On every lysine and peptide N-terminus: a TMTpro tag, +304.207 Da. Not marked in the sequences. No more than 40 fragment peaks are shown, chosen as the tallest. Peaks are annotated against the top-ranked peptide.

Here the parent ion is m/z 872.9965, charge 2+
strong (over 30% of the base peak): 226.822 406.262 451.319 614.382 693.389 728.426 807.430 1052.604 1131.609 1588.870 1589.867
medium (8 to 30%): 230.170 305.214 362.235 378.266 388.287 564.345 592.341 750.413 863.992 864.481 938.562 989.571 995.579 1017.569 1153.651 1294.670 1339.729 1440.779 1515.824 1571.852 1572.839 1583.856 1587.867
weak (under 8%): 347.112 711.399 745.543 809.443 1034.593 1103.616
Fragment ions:
ion	m/z
tag ion	305.214
a(1)	378.266
b(1)	406.262
y(1)	451.319
a(2)	564.345
b(2)	592.341
y(2)	614.382
b(3)	693.389
y(3)-NH3	711.399
y(3)	728.426
b(4)	750.413
b(5)	807.430
p-H2O^2+	863.992
p-NH3^2+	864.481
y(5)	938.562
a(7)	989.571
y(6)	995.579
b(7)	1017.569
y(7)	1052.604
a(8)	1103.616
b(8)	1131.609
y(8)	1153.651
b(9)	1294.670
y(9)	1339.729
Possible sequences:
#1 TWTGGPLNYK	99%
Molecular formula: C69[13C]14H127N15[15N]4O21
Precursor error: -1.2 ppm
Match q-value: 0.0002
Residues the ladder does not order: P6-L7

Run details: Enzymatic digestion was performed using trypsin. Acquisition instrument: Orbitrap Fusion Lumos.